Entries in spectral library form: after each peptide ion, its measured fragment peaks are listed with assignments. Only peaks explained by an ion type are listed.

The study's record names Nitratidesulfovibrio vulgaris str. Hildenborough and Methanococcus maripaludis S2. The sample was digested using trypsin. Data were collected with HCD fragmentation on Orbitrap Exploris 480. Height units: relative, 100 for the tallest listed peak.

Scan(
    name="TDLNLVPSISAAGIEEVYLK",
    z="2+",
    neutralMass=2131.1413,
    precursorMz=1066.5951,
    msms={
    1476.800: (100, "y14"),
    557.294: (34, "b5"),
    444.210: (18, "b4"),
    656.363: (15, "b6"),
    540.269: (10, "b5-NH3"),
    1179.627: (10, "y11"),
    639.335: (9, "b6-NH3"),
    529.300: (9, "a5"),
    228.135: (9, "internal LN"),
    1575.862: (8, "y15"),
    129.102: (7, "y1-H2O"),
    327.203: (6, "internal NLV"),
    638.354: (6, "b6-H2O"),
    950.523: (5, "y8"),
    628.369: (5, "a6"),
    539.282: (5, "b5-H2O"),
    341.221: (5, "internal LNL"),
    780.415: (5, "y6"),
    330.166: (5, "b3"),
    423.262: (4, "y3"),
    136.076: (4, "immonium Y"),
    427.185: (4, "b4-NH3"),
    1092.591: (4, "y10"),
    343.161: (4, "internal DLN"),
    456.246: (4, "internal DLNL"),
    1021.557: (4, "y9"),
    738.901: (3, "y14^2"),
    651.380: (3, "y5"),
    217.081: (3, "b2")
}
)
How sure: 0.90

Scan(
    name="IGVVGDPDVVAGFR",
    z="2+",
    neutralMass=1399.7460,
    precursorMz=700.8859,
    msms={
    860.466: (100, "y8"),
    1032.516: (75, "y10"),
    270.183: (38, "b3"),
    1131.583: (35, "y11"),
    975.495: (16, "y9"),
    171.113: (13, "b2"),
    648.387: (11, "y6"),
    341.257: (10, "a4"),
    549.317: (9, "y5"),
    430.737: (9, "y8^2"),
    272.125: (7, "internal VGD"),
    450.246: (7, "y4"),
    1287.683: (6, "y13"),
    175.119: (5, "y1"),
    256.166: (5, "internal GVV"),
    541.301: (4, "b6"),
    369.251: (4, "b4")
}
)
How sure: 0.99